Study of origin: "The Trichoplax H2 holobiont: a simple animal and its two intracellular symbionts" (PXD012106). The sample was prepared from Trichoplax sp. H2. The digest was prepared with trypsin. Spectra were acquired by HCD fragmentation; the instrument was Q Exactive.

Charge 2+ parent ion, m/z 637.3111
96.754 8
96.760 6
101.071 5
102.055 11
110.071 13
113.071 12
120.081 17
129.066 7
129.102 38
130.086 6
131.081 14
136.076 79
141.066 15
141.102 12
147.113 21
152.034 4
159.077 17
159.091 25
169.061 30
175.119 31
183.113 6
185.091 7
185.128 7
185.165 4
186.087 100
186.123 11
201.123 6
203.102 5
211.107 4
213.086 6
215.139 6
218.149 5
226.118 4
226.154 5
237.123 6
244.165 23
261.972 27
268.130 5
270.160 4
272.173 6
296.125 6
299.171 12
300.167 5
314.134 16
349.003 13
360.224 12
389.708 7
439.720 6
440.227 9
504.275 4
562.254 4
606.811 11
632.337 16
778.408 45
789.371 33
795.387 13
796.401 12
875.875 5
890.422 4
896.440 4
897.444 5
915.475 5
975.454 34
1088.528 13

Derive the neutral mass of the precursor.
1272.608 Da = 2 × (m/z − 1.00728).

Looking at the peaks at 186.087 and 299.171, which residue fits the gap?
They sit 113.084 apart, and that matches leucine or isoleucine (L/I) (residue mass 113.084).

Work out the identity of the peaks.
| m/z | ion |
|---|---|
| 101.071 | immonium Q |
| 102.055 | immonium E |
| 129.102 | y1-H2O |
| 130.086 | y1-NH3 |
| 147.113 | y1 |
| 159.091 | immonium W |
| 169.061 | b2-NH3 |
| 186.087 | b2 |
| 201.123 | y2-NH3 |
| 218.149 | y2 |
| 299.171 | b3 |
| 360.224 | y4 |
| 789.371 | y8 |
| 975.454 | y9 |
| 1088.528 | y10 |

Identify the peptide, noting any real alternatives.
GQIWNDAEAAAK
Confidence: 99%

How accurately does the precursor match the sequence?
The deviation from the calculated m/z of 637.3122 is -1.7 ppm.

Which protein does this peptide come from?
L-serine ammonia-lyase (TRIADDRAFT_28057, B3S1X5, Trichoplax adhaerens), residues 109 to 120.

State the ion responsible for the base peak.
You are looking at b2 at m/z 186.087, which corresponds to the first 2 residues (GQ), charge 1+.

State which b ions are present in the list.
b2 and b3.